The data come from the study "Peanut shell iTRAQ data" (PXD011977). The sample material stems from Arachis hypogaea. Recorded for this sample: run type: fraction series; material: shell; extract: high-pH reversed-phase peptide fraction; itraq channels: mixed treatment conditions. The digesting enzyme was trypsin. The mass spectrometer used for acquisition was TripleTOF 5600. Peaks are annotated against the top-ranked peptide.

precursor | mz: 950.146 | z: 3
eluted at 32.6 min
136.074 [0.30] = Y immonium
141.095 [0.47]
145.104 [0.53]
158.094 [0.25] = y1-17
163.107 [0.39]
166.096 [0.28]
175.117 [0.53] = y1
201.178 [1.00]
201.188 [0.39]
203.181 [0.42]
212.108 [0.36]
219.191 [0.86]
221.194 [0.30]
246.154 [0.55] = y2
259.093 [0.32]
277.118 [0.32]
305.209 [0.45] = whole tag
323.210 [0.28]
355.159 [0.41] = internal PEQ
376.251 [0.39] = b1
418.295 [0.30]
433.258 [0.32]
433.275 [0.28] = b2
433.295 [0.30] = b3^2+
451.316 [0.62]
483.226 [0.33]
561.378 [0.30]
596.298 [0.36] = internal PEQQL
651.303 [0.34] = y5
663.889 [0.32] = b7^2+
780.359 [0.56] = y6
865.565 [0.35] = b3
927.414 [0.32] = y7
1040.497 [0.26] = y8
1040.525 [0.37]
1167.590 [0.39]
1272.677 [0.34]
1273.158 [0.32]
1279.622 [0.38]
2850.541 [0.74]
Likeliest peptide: [iTRAQ8plex]-AGK[iTRAQ8plex]PNYSPEQQLFEFEEAR 0.99
Modifications: an iTRAQ 8-plex tag on the N-terminus and an iTRAQ 8-plex tag on K3 | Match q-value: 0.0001 | Measured neutral mass: 2847.416 Da | Order not shown by the fragments: P4-S7, P8-Q11, F15-E17